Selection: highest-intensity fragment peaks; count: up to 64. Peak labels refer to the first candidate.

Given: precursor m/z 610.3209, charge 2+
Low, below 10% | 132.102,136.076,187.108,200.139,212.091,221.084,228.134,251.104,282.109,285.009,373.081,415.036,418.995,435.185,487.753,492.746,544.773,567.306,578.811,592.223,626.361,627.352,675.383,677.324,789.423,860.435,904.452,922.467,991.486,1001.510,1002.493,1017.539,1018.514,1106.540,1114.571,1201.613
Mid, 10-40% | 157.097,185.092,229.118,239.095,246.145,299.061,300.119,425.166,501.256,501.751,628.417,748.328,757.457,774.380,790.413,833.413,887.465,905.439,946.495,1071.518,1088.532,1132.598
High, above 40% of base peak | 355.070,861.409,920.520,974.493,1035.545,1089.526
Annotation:
m/z 132.10: y1
m/z 246.15: y2
m/z 628.42: y5
m/z 757.46: y6
m/z 920.52: y7
m/z 1035.55: y8
m/z 1132.60: y9
m/z 185.09: b2
m/z 300.12: b3
m/z 592.22: b5
m/z 748.33: b6
m/z 861.41: b7
m/z 974.49: b8
m/z 487.75: b8^2+
m/z 1088.53: b9
m/z 544.77: b9^2+
m/z 228.13: y2-H2O
m/z 229.12: y2-NH3
m/z 1017.54: y8-H2O
m/z 1018.51: y8-NH3
m/z 282.11: b3-H2O
m/z 1071.52: b9-NH3
m/z 157.10: a2
m/z 833.41: a7
m/z 946.50: a8
m/z 774.38: internal PDYERI
m/z 136.08: Imm-Y
Candidate: SPDYERIINL, probability 99%
Elemental formula: C54H86N14O18
Mass error: +2.3 ppm
Taxon: Homo sapiens
Observed mass: 1218.627 Da
Stretches of unproven order: none

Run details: The sample analysed here came from Homo sapiens. Digestion protocol: none (no protease). These spectra were measured on Q Exactive.